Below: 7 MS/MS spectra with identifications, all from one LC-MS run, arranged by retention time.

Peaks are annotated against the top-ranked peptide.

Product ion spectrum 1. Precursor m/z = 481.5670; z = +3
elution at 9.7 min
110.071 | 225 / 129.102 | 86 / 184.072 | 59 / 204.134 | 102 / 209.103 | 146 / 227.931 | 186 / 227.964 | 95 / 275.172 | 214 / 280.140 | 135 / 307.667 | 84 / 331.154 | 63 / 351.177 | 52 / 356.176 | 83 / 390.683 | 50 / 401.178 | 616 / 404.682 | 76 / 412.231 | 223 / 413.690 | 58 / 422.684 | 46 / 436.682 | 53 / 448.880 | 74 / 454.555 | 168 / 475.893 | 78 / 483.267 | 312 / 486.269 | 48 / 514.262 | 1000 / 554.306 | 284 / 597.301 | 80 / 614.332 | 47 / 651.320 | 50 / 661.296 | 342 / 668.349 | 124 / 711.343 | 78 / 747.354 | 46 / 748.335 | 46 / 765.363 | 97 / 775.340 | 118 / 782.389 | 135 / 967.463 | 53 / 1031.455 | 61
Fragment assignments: 204.134 -> y2 +GK, 275.172 -> y3 +A, 412.231 -> y4 +H, 483.267 -> y5 +A, 554.306 -> y6 +A, 668.349 -> y7 +N, 782.389 -> y8 +N, 401.178 -> b3 +RED, 514.262 -> b4 +L, 661.296 -> b5 +M(ox), 331.154 -> b5 2+, 775.340 -> b6 +N, 1031.455 -> b9 +NAA, 129.102 -> y1-H2O, 651.320 -> y7-NH3, 765.363 -> y8-NH3, 597.301 -> b5-CH4SO, 711.343 -> b6-CH4SO, 436.682 -> b7-NH3 2+, 967.463 -> b9-CH4SO, 486.269 -> a4, 475.893 -> parent-NH3 3+, 209.103 -> internal AH, 280.140 -> internal AAH, 351.177 -> internal AAHA, 110.071 -> imm(H)
Top candidate: REDLM(ox)NNAAHAGK
Probability correct: 99%
Not ruled out: none in contention
Calculated mass: 1441.6732 Da
Mass error: +4.1 ppm
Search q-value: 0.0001

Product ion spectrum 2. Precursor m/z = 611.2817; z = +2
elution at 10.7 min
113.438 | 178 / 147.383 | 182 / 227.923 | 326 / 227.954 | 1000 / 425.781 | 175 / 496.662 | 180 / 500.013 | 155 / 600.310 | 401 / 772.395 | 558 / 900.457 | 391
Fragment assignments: 600.310 -> y5, 772.395 -> y7 +TA, 900.457 -> y9 +GA
Top candidate: SSM(ox)GATAPEAQR
Probability correct: 90%
Not ruled out: none in contention
Calculated mass: 1220.5456 Da
Mass error: +2.7 ppm
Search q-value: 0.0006

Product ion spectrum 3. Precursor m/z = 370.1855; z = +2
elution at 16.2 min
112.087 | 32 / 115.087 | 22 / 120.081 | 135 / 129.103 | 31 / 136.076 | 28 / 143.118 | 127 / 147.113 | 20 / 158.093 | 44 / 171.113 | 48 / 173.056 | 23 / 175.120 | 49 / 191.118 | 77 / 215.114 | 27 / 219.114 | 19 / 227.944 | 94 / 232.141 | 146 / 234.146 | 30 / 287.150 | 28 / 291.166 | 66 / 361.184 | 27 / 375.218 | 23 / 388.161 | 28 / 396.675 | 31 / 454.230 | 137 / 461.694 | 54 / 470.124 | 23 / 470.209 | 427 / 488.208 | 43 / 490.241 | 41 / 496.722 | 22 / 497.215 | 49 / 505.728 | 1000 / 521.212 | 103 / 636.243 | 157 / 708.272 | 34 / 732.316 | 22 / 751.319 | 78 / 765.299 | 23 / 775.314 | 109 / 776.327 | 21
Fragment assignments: 147.113 -> y1 +K, 234.146 -> y2 +S, 291.166 -> y3 +G, 454.230 -> y4 +Y, 173.056 -> b2 +DG, 129.103 -> y1-H2O, 488.208 -> b5-H2O, 361.184 -> parent-H2O 2+, 136.076 -> imm(Y)
Top candidate: DGLYGSK
Probability correct: 90%
Not ruled out: none in contention
Calculated mass: 738.3548 Da
Mass error: +2.2 ppm
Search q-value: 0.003

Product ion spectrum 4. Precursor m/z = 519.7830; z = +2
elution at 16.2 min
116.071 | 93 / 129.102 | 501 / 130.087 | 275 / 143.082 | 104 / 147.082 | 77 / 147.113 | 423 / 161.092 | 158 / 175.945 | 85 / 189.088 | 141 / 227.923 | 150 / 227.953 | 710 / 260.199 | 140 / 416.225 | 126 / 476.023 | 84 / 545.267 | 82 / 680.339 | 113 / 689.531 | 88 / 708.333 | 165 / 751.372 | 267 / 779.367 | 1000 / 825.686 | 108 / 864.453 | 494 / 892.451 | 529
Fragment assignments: 147.113 -> y1 +K, 260.199 -> y2 +L, 189.088 -> b2 +ST, 416.225 -> b4 +AR, 545.267 -> b5 +E, 708.333 -> b6 +Y, 779.367 -> b7 +A, 892.451 -> b8 +L, 129.102 -> y1-H2O, 130.087 -> y1-NH3, 161.092 -> a2, 680.339 -> a6, 751.372 -> a7, 864.453 -> a8
Top candidate: STAREYALK
Probability correct: 99%
Not ruled out: none in contention
Calculated mass: 1037.5506 Da
Mass error: +0.9 ppm
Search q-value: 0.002

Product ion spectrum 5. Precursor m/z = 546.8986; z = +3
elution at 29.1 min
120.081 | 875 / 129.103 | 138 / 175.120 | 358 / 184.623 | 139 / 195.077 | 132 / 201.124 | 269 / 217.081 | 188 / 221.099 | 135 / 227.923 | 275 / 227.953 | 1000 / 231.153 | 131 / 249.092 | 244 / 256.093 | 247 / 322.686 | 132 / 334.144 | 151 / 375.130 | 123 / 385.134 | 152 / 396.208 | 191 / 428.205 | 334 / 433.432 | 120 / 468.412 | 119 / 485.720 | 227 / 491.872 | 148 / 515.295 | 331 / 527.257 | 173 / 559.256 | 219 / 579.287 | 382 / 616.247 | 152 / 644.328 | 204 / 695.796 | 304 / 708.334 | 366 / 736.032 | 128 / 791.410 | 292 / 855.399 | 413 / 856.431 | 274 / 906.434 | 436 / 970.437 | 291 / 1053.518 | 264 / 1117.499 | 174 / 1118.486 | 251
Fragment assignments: 175.120 -> y1 +R, 579.287 -> y4 +EM(ox)K, 708.334 -> y5 +E, 855.399 -> y6 +F, 428.205 -> y6 2+, 970.437 -> y7 +D, 485.720 -> y7 2+, 1117.499 -> y8 +F, 559.256 -> y8 2+, 695.796 -> y11 2+ +GSE, 249.092 -> b2 +M(ox)T, 515.295 -> y4-CH4SO, 791.410 -> y6-CH4SO, 396.208 -> y6-CH4SO 2+, 906.434 -> y7-CH4SO, 527.257 -> y8-CH4SO 2+, 375.130 -> b4-H2O, 221.099 -> a2, 217.081 -> internal SE, 120.081 -> imm(F)
Top candidate: M(ox)TGSEFDFEEM(ox)KR
Probability correct: 99%
Not ruled out: none in contention
Calculated mass: 1637.6702 Da
Mass error: +2.3 ppm
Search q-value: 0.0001

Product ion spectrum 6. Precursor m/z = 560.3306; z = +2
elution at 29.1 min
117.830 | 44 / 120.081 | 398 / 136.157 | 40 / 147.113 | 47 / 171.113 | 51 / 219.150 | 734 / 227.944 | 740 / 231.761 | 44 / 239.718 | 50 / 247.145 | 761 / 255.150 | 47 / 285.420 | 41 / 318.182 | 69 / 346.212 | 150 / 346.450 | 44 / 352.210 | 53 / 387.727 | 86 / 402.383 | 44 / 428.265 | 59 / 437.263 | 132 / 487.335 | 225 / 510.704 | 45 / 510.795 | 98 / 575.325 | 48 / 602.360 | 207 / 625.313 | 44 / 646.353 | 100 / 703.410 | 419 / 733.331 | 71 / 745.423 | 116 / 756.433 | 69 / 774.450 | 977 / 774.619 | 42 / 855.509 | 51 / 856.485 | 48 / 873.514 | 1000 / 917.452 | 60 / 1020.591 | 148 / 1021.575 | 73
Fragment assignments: 147.113 -> y1 +K, 487.335 -> y4 +AIR, 602.360 -> y5 +D, 703.410 -> y6 +T, 352.210 -> y6 2+, 774.450 -> y7 +A, 387.727 -> y7 2+, 873.514 -> y8 +V, 437.263 -> y8 2+, 1020.591 -> y9 +F, 510.795 -> y9 2+, 247.145 -> b2 +VF, 346.212 -> b3 +V, 756.433 -> y7-H2O, 855.509 -> y8-H2O, 856.485 -> y8-NH3, 219.150 -> a2, 171.113 -> internal VA, 318.182 -> internal FVA, 120.081 -> imm(F)
Top candidate: VFVATDAIRK
Probability correct: 99%
Not ruled out: none in contention
Calculated mass: 1118.6448 Da
Mass error: +1.7 ppm
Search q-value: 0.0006

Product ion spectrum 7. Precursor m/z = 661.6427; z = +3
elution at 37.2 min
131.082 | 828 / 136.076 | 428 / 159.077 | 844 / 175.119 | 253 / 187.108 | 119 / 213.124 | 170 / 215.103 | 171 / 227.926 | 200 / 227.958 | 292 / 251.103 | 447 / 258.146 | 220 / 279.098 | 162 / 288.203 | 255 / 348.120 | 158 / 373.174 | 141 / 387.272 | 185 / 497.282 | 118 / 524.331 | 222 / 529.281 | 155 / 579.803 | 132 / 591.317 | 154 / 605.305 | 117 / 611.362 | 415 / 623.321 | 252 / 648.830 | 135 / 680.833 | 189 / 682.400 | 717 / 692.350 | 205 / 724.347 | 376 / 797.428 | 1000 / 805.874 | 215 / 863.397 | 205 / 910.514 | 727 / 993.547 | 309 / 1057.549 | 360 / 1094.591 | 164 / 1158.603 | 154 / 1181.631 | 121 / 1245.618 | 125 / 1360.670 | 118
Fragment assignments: 175.119 -> y1 +R, 288.203 -> y2 +L, 387.272 -> y3 +V, 524.331 -> y4 +H, 611.362 -> y5 +S, 682.400 -> y6 +A, 797.428 -> y7 +D, 910.514 -> y8 +L, 1057.549 -> y9 +M(ox), 529.281 -> y9 2+, 1158.603 -> y10 +T, 579.803 -> y10 2+, 1245.618 -> y11 +S, 623.321 -> y11 2+, 1360.670 -> y12 +D, 680.833 -> y12 2+, 724.347 -> y13 2+ +S, 805.874 -> y14 2+ +Y, 863.397 -> y15 2+ +D, 159.077 -> b2 +SA, 258.146 -> b3 +V, 373.174 -> b4 +D, 993.547 -> y9-CH4SO, 497.282 -> y9-CH4SO 2+, 1094.591 -> y10-CH4SO, 1181.631 -> y11-CH4SO, 591.317 -> y11-CH4SO 2+, 648.830 -> y12-CH4SO 2+, 692.350 -> y13-CH4SO 2+, 131.082 -> a2, 187.108 -> internal VD-CO, 215.103 -> internal VD, 251.103 -> internal YS, 279.098 -> internal DY, 136.076 -> imm(Y)
Top candidate: SAVDYSDSTM(ox)LDASHVLR
Probability correct: 99%
Not ruled out: none in contention
Calculated mass: 1981.9051 Da
Mass error: +0.6 ppm
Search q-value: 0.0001

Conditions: Organisms in this study: Mus musculus and Heterocephalus glaber. Sample conditions: extract: in-gel tryptic digest. The peptides come from proteins digested with trypsin. The measurements used Orbitrap Exploris 480 as the mass spectrometer and HCD for fragmentation.